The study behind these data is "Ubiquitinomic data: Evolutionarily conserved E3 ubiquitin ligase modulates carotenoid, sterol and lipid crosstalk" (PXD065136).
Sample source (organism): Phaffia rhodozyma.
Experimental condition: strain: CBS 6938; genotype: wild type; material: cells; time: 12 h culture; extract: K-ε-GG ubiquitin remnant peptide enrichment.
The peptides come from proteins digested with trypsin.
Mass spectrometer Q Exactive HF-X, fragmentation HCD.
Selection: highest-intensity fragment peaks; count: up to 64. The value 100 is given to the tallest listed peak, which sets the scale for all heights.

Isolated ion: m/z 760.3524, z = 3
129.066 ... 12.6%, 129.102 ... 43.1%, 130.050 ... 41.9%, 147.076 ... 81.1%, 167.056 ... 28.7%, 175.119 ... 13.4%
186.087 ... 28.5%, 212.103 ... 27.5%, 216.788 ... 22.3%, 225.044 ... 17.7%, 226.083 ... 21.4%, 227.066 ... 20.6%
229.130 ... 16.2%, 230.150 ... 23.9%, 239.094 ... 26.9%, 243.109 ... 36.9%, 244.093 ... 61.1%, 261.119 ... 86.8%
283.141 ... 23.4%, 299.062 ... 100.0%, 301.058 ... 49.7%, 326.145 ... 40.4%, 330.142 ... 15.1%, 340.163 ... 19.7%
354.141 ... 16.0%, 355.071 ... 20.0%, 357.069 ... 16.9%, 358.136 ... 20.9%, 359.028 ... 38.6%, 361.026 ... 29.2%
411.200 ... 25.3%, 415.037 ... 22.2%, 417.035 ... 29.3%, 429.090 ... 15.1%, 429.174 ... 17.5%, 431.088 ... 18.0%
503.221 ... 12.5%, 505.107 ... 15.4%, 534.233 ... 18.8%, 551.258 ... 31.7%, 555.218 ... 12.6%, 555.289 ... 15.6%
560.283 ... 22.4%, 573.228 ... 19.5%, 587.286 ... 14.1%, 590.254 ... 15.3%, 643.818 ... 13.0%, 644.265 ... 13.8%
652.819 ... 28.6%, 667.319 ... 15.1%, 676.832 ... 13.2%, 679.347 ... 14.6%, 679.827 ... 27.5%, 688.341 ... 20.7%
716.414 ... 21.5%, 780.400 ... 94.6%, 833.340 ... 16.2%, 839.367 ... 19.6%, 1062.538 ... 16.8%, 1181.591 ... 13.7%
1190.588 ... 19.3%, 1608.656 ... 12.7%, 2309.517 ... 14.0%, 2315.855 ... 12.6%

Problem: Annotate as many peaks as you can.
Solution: 129.07 is y1-H2O+; 130.05 is y1-NH3+; 147.08 is y1+; 186.09 is int GGA; 212.10 is int PGG; 230.15 is b2+; 243.11 is y2-H2O+; 244.09 is y2-NH3+; 261.12 is y2+; 283.14 is int GAPG; 326.15 is int PNN; 330.14 is int SGGQ; 340.16 is int NPGA; 411.20 is int PGGAGA; 429.17 is y4-NH3+; 503.22 is y5+; 551.26 is int PNNPGA; 555.29 is b5+; 560.28 is b13++; 573.23 is y6-NH3+; 587.29 is b14-NH3++; 590.25 is y6+; 643.82 is b16-H2O++; 644.27 is y7-NH3+; 652.82 is b16++; 679.83 is b17-NH3++; 688.34 is b17++; 780.40 is b8+; 833.34 is y9+; 1062.54 is b12+; 1190.59 is b14+

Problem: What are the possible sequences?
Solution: TKPNNPGAPGGAGAGGAAGDASGGQNQ, probability 99%

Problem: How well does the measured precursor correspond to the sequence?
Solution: Theoretical m/z 760.3514; mass error +1.4 ppm.

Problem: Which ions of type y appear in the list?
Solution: y1, y2, y5, y6 and y9.

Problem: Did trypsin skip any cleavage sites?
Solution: None.